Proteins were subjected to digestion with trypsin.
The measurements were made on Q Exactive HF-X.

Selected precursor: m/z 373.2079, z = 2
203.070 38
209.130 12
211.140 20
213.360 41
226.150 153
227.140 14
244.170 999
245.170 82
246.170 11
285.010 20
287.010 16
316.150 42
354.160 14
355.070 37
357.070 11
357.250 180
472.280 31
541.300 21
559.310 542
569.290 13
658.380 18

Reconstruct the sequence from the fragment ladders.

The precursor ion at m/z 373.2079 carries charge 2+, so its neutral mass is 744.401 Da.

y-ion ladder, read starting at the C-terminus, from H2O plus a proton (19.018):
y2 244.170: +225.152 = tentatively K + P, order unknown
y3 357.250: +113.080 = L/I
y4 472.280: +115.030 = D
y5 559.310: +87.030 = S
y6 658.380: +99.070 = V
What remains between the final y ion and the whole peptide (MH+)? 87.03 = S

From these steps alone: SVSDL(225.152 Da). L is written for L/I.

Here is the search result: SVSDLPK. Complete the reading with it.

The gap of 225.152 is PK, calculated 225.148.
Total: 744.402 Da calculated, 744.401 Da from the precursor.

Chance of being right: 99%
Annotation: 227.140 -> y2-NH3, 244.170 -> y2, 316.150 -> internal-SDL, 357.250 -> y3, 472.280 -> y4, 541.300 -> y5-H2O, 559.310 -> y5, 658.380 -> y6